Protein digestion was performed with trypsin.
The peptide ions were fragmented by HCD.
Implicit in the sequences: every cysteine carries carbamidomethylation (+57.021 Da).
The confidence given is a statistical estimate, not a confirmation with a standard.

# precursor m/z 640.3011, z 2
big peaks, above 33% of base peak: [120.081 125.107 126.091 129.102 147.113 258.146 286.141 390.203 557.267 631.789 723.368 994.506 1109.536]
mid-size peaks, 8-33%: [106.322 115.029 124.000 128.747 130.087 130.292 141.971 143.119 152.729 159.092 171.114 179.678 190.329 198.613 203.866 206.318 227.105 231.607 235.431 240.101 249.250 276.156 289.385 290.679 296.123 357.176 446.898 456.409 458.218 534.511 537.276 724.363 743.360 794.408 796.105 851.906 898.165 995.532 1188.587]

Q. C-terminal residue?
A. K = lysine.

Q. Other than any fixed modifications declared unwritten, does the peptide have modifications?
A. Yes. Modification(s): acetylation on the N-terminus.

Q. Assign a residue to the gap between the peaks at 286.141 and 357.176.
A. A difference of 71.035 is observed; it matches alanine (A), residue mass 71.037.

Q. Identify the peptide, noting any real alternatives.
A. (+42.01)-KDAEAWFNEK
Posterior probability: 99%

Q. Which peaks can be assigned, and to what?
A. 147.113 [y1] | 276.156 [y2] | 390.203 [y3] | 537.276 [y4] | 171.114 [b1] | 286.141 [b2] | 357.176 [b3] | 557.267 [b5] | 129.102 [y1-H2O] | 130.087 [y1-NH3] | 143.119 [a1] | 258.146 [a2] | 631.789 [prec-NH3++] | 120.081 [Imm-F] | 159.092 [Imm-W]

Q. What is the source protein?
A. Keratin, type I cytoskeletal 28 (KRT28, Q7Z3Y7), residues 275 to 284; it is shared, with other genes numbering 1.

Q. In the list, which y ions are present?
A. y1, y2, y3 and y4.

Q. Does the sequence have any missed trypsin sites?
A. The peptide has 1, after K1.

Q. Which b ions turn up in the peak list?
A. b1, b2, b3 and b5.